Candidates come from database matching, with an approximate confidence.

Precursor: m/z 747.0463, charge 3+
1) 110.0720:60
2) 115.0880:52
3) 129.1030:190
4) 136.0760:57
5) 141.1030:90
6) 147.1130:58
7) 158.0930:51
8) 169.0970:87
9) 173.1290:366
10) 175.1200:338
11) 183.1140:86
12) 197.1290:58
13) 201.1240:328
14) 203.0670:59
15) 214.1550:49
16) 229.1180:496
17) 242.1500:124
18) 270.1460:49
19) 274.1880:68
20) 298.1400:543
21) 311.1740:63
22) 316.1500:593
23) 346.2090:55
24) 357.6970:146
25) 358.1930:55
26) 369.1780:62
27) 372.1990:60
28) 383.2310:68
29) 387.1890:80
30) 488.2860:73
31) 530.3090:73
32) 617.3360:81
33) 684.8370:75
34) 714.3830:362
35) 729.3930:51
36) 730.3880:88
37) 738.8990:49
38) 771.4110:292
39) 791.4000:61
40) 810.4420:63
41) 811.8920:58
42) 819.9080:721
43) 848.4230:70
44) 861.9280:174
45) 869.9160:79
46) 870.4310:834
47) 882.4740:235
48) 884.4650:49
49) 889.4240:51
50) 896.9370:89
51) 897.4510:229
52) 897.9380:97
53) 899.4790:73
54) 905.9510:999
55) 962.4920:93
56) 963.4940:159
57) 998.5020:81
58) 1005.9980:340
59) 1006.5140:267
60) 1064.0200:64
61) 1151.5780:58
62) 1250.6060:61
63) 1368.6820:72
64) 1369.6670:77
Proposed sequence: LDSLATGGRPGSNGGQGPSGAGIGR, probability 99%
Mods: none
Formula: C90H151N33O34
Precursor error: +3.1 ppm
Organism: Neurospora crassa
Fragment annotation:
158.0930	y1-NH3
175.1200	y1
201.1240	a2
203.0670	int. DS
229.1180	b2
242.1500	int. AGI
298.1400	b3-H2O
316.1500	b3
357.6970	y8++
372.1990	int. TGGR
387.1890	int. DSLA
530.3090	y6
617.3360	y7
684.8370	y16++
714.3830	y8
771.4110	y9
791.4000	y18++
811.8920	b18++
819.9080	y19++
861.9280	y20-NH3++
870.4310	y20++
896.9370	y21-H2O++
897.4510	y21-NH3++
899.4790	y10
905.9510	y21++
962.4920	y22++
1005.9980	y23++
1368.6820	y16

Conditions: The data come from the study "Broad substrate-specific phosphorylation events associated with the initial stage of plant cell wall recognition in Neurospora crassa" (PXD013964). The analysed material came from Neurospora crassa. Sample details: strain: FGSC 2489; genotype: wild type; medium: Vogel's salts, pre-grown on 2% sucrose; treatment: D-galacturonic acid + L-rhamnose; dose: 1 mM each; time: 2 minute. The digest was prepared with trypsin. Recorded on Q Exactive.